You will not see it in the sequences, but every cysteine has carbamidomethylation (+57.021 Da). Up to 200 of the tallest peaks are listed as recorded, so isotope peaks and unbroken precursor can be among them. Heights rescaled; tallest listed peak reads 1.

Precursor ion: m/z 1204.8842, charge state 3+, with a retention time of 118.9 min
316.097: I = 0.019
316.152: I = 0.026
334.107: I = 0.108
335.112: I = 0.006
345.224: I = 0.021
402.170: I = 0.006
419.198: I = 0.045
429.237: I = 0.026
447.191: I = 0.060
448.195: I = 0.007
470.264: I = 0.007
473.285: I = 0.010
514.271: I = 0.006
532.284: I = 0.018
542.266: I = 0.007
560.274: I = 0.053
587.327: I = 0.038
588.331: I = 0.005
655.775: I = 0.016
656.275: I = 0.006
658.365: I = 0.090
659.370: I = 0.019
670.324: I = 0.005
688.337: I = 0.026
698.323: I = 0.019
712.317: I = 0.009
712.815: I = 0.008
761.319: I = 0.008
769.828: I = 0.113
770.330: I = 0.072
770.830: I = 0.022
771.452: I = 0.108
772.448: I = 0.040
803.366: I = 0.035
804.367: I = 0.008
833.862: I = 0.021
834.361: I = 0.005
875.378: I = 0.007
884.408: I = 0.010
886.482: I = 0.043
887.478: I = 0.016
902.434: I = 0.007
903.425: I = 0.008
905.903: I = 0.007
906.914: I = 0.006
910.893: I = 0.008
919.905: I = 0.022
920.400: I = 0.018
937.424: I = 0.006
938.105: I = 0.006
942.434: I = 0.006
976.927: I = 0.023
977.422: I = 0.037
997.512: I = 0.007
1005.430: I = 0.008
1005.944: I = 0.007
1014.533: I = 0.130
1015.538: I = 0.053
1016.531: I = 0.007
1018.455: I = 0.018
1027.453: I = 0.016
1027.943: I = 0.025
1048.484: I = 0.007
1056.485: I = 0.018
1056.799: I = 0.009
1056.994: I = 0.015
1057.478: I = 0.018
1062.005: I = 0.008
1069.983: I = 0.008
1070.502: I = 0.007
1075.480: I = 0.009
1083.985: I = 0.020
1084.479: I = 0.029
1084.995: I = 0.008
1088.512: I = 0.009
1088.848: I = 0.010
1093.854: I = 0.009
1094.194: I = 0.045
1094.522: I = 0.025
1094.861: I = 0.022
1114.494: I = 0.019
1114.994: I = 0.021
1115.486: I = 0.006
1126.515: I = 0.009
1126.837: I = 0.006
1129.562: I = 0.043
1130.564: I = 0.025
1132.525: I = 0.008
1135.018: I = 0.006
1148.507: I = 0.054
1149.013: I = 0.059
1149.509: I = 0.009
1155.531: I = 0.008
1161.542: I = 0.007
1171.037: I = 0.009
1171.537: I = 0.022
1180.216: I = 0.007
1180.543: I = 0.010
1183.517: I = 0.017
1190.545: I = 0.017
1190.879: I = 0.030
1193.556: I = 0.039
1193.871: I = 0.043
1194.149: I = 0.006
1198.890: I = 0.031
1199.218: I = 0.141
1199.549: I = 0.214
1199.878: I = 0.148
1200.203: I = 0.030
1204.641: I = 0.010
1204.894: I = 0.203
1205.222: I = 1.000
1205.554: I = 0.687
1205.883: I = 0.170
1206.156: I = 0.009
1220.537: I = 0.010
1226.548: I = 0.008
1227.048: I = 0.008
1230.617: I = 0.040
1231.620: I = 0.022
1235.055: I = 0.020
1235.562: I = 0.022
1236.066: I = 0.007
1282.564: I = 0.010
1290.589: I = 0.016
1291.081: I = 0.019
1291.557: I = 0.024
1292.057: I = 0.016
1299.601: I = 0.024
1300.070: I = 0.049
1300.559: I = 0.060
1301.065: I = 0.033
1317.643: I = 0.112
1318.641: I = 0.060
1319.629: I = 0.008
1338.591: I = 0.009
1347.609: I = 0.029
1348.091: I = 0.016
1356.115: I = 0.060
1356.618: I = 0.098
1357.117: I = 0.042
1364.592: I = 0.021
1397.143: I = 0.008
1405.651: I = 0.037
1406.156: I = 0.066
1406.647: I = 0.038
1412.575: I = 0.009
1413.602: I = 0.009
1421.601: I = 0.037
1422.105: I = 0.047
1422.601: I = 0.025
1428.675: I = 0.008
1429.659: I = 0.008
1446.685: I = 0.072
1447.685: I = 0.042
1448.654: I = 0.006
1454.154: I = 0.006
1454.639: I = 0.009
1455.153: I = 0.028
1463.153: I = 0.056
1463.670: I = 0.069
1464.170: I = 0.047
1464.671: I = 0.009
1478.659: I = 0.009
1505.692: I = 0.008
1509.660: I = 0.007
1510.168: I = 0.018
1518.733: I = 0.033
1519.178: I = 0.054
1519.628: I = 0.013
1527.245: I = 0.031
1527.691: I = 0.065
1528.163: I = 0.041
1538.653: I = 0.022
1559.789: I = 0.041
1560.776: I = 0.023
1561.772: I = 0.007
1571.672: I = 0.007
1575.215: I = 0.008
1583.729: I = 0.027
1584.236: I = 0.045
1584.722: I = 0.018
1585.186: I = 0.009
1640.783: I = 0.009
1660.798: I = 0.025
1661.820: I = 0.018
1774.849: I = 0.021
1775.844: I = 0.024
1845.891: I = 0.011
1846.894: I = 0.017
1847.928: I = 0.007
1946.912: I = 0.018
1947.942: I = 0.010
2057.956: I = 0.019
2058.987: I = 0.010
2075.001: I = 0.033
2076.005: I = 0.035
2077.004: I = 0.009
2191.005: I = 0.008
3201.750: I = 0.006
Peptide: MSDLLQDVNQQLDQTANTLESTDQDIANQIRG, carrying a calcium ion in place of two protons (+37.947 Da) at an undetermined site
Chance of being right: 90%
Next best: none
Source protein: Protein YukE (yukE, C0SP85) | Location: 66-97 | Observed mass: 3611.631 Da
Assigned peaks: b3-H2O at 316.097 | internal SDL at 316.152 | b3 at 334.107 | b3 iso1 at 335.112 | y3 at 345.224 | a4 at 419.198 | internal SDLL at 429.237 | b4 at 447.191 | b4 iso1 at 448.195 | internal DLLQ at 470.264 | y4 at 473.285 | a5 at 532.284 | b5-H2O at 542.266 | b5 at 560.274 | y5 at 587.327 | y5 iso1 at 588.331 | y6 at 658.365 | y6 iso1 at 659.370 | b6-H2O at 670.324 | b6 at 688.337 | y7 at 771.452 | b7 at 803.366 | b7 iso1 at 804.367 | b8-H2O at 884.408 | y8 at 886.482 | y8 iso1 at 887.478 | b8 at 902.434 | y9-NH3 at 997.512 | y9 at 1014.533 | y9 iso1 at 1015.538 | y29^3 at 1093.854 | y20^2 at 1114.494 | y20^2 iso1 at 1114.994 | y20^2 iso2 at 1115.486 | b10-H2O at 1126.515 | y10 at 1129.562 | y10 iso1 at 1130.564 | y21^2 at 1171.037 | y21^2 iso1 at 1171.537 | precursor-H2O^3 at 1198.890 | precursor-NH3^3 at 1199.218 | precursor-NH3^3 iso1 at 1199.549 | precursor-NH3^3 iso2 at 1199.878 | precursor-NH3^3 iso3 at 1200.203 | precursor^3 at 1204.894 | y22-NH3^2 at 1226.548 | y22-NH3^2 iso1 at 1227.048 | y11 at 1230.617 | y11 iso1 at 1231.620 | y22^2 at 1235.055 | y22^2 iso1 at 1235.562 | y22^2 iso2 at 1236.066 | y23-NH3^2 at 1290.589 | y23-NH3^2 iso1 at 1291.081 | y12 at 1317.643 | y12 iso1 at 1318.641 | y24-NH3^2 at 1347.609 | y24^2 at 1356.115 | y24^2 iso1 at 1356.618 | y24^2 iso2 at 1357.117 | y25-NH3^2 at 1397.143 | y25^2 at 1405.651 | y25^2 iso1 at 1406.156 | y25^2 iso2 at 1406.647 | y13-H2O at 1428.675 | y13-NH3 at 1429.659 | y13 at 1446.685 | y13 iso1 at 1447.685 | y26-H2O^2 at 1454.154 | y26^2 at 1463.153 | b13 at 1538.653 | y14 at 1559.789 | y28-NH3^2 at 1575.215 | y28^2 at 1583.729 | y28^2 iso1 at 1584.236 | y15 at 1660.798 | y16 at 1774.849 | y16 iso1 at 1775.844 | y17 at 1845.891 | y17 iso1 at 1846.894 | y19-NH3 at 2057.956 | y19 at 2075.001 | y19 iso1 at 2076.005 | y19 iso2 at 2077.004

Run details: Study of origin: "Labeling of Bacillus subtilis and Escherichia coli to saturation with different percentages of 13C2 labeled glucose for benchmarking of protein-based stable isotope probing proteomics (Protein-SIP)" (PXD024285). Organisms in this study: Escherichia coli and Bacillus subtilis subsp. subtilis 6051-HGW. Sample conditions: strain: ATCC 6051; material: cells; medium: Bacillus minimal medium with glucose; treatment: glucose-2-13C labeling; dose: 0% 13C2 glucose (natural abundance). The enzyme used for digestion was trypsin. Instrument: Q Exactive Plus, HCD.